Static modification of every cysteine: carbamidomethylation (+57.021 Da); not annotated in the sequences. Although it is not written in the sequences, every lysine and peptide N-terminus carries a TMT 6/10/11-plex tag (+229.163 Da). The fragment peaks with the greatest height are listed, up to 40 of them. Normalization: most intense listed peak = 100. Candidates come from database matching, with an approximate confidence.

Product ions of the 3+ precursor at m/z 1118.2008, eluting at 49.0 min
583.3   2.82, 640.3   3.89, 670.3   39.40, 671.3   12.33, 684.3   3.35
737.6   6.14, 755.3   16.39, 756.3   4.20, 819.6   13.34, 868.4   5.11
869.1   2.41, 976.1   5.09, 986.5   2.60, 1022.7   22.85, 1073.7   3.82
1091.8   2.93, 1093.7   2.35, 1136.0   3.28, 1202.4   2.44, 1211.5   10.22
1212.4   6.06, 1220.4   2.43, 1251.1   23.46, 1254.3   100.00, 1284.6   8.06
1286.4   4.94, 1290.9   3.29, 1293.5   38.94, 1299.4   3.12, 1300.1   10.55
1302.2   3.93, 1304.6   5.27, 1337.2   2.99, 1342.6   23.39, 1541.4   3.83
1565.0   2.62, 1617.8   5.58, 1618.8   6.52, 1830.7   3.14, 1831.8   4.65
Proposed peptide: SEHTAPPPEEPTDKS[Phospho]PEAEDPLGVER (very strong)
Chemical formula: C135[13C]8H225N34[15N]2O54P
Mass error: -3.2 ppm
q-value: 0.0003
Residues the ladder does not order: S1-H3, P7-E10, P11-D13, K14-S15, P16-E19, P21-R26
Interpreted peaks: 670.3 y6, 1293.5 b20-H3PO4(2+), 1251.1 y20(2+), 1342.6 b20(2+), 1022.7 b15-H3PO4(2+), 755.3 b5, 819.6 y13-H3PO4(2+), 671.3 y6 M+1, 1211.5 y11, 1284.6 b19(2+), 1618.8 b13 M+1, 1212.4 y11 M+1, 1617.8 b13, 1304.6 b10, 868.4 y13(2+), 976.1 y16-H3PO4(2+), 1286.4 y22-H3PO4(2+), 756.3 b5 M+1, 684.3 b4, 1136.0 b17-H3PO4(2+), 1299.4 y21(2+), 583.3 b3

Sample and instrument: Sample organism: Homo sapiens. The sample: strain: HEK293T; material: cells; extract: phosphopeptide enrichment (Fe-NTA); fraction: 4. Enzyme used for proteolysis: trypsin. MS/MS on Orbitrap Fusion Lumos, fragmentation by CID. Fragments were measured at unit resolution, so match them within 0.5 m/z.